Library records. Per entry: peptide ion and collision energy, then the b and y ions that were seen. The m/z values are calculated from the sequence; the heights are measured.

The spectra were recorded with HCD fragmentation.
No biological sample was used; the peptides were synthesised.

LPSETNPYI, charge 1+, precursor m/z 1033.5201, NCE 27
m=642.309 h=100 b6
m=392.218 h=60 y3
m=902.425 h=25 b8
m=920.436 h=23 y8
m=427.219 h=16 b4
m=528.266 h=13 b5
m=506.261 h=12 y4
m=739.362 h=9 b7
m=295.165 h=8 y2
m=211.144 h=4 b2
m=298.176 h=3 b3

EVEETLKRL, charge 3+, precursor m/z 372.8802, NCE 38
m=416.298 h=100 y3
m=630.430 h=51 y5
m=529.382 h=46 y4
m=288.203 h=30 y2
m=132.102 h=21 y1
m=315.719 h=13 y5++
m=759.472 h=12 y6
m=265.195 h=6 y4++
m=888.515 h=4 y7
m=229.118 h=3 b2
m=380.240 h=2 y6++
m=444.761 h=2 y7++
m=208.653 h=1 y3++

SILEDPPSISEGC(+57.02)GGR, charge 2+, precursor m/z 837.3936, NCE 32
m=1116.510 h=100 y11
m=558.759 h=92 y11++
m=201.123 h=30 b2
m=1019.457 h=29 y10
m=722.289 h=18 y7
m=510.232 h=14 y10++
m=314.207 h=13 b3
m=506.214 h=9 y5
m=1231.537 h=9 y12
m=922.405 h=8 y9
m=835.373 h=6 y8
m=1360.580 h=5 y13
m=635.257 h=4 y6
m=443.250 h=3 b4
m=558.277 h=3 b5
m=175.119 h=2 y1
m=289.162 h=2 y3
m=449.193 h=2 y4
m=616.272 h=2 y12++
m=1473.664 h=2 y14
m=752.383 h=1 b7
m=952.499 h=1 b9

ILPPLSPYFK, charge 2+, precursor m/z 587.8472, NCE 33
m=474.763 h=100 y8++
m=851.466 h=36 y7
m=948.519 h=31 y8
m=426.237 h=29 y7++
m=554.297 h=11 y4
m=641.329 h=11 y5
m=294.181 h=9 y2
m=147.113 h=7 y1
m=227.175 h=7 b2
m=754.413 h=7 y6

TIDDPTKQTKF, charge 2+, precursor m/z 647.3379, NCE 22
m=564.798 h=100 b10++
m=1079.537 h=70 y9
m=849.483 h=68 y7
m=1000.495 h=64 b9
m=215.139 h=57 b2
m=540.272 h=53 y9++
m=445.193 h=45 b4
m=482.759 h=24 y8++
m=330.166 h=23 b3
m=964.510 h=18 y8
m=899.447 h=17 b8
m=294.181 h=16 y2
m=395.229 h=11 y3
m=425.245 h=10 y7++
m=166.086 h=6 y1
m=523.287 h=6 y4
m=596.814 h=6 y10++
m=771.388 h=6 b7
m=651.382 h=5 y5
m=643.293 h=4 b6
m=500.751 h=3 b9++
m=1128.589 h=3 b10